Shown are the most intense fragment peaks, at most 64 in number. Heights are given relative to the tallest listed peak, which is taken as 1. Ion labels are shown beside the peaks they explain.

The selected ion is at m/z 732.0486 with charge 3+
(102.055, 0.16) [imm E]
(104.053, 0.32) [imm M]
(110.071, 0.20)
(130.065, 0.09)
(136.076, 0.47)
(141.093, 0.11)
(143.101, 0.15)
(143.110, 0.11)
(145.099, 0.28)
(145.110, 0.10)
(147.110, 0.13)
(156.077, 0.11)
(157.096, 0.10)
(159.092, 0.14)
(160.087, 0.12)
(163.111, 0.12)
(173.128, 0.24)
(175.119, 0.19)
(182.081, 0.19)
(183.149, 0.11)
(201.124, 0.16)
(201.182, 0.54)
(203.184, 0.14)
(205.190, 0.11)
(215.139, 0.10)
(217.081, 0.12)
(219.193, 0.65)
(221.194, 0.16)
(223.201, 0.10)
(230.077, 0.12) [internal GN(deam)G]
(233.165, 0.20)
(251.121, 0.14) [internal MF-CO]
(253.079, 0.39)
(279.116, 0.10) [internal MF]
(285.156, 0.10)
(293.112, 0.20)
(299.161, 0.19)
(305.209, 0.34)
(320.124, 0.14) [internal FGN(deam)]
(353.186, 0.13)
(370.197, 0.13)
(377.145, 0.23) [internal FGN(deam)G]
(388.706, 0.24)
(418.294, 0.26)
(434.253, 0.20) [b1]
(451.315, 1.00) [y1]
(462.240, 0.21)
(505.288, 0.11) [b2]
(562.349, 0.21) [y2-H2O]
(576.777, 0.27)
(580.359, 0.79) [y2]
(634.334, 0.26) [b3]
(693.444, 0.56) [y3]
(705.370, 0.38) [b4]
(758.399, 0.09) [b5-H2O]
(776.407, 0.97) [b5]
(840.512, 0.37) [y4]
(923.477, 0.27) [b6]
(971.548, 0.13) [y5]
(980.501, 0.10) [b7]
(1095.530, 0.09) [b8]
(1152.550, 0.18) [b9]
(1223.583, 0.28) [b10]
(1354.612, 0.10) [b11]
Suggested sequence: (itraq8)-EAEAAFGN(deam)GAMFIEK(itraq8), 0.98
Precursor error: +0.1 ppm
From protein: Pyruvate carboxylase (C7M84_013646, A0A3R7SN98)
Protein positions: 230-244
Taxon: Penaeus vannamei
Residues the ladder does not order: none

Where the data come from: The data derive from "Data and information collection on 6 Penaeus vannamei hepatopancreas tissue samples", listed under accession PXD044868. The sample was taken from Penaeus vannamei. Proteolysis was carried out with trypsin. Measured on Q Exactive HF.